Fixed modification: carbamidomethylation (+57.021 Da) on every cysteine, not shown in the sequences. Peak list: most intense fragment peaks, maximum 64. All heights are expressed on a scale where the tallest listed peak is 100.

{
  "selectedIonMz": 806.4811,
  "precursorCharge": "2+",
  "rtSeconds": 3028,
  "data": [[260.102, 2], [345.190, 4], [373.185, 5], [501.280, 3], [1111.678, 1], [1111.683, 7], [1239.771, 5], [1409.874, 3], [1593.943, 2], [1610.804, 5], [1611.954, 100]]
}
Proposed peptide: MAGLKPSAVVIVATVR
Assignment confidence: 90%
Precursor mass error: -4.1 ppm
Cleavages seen: 4 of 15
Observed mass: 1610.948 Da
Order not fixed by the main ion series: M1-A2, P6-R16
Matched peaks:
y11: 1111.683
y12 +K: 1239.771
y14 +GL: 1409.874
b3 +MAG: 260.102
b4 +L: 373.185
b5 +K: 501.280
a4: 345.190
parent: 1611.954

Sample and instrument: Protease used: trypsin.